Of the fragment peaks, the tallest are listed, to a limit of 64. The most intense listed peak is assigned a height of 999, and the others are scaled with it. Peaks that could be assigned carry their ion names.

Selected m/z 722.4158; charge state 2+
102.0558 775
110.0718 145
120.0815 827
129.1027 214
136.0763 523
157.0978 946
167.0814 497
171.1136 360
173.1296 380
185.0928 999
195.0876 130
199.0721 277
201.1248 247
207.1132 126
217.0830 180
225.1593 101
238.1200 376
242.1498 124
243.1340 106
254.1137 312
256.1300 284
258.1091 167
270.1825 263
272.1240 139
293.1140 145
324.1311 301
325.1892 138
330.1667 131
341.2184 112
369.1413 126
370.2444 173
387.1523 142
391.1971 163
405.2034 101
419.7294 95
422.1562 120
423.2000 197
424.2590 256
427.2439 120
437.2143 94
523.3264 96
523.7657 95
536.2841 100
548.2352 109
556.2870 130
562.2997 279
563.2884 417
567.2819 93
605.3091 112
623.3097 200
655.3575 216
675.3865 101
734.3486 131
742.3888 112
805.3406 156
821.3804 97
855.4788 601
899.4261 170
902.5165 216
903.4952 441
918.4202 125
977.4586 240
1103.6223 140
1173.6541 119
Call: none found
Neutral mass: 1442.817 Da

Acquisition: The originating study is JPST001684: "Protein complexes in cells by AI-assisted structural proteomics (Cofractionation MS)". Taxonomy: Bacillus subtilis subsp. subtilis str. 168. Recorded for this sample: strain: 168. Protease: trypsin. Acquisition instrument: Q Exactive.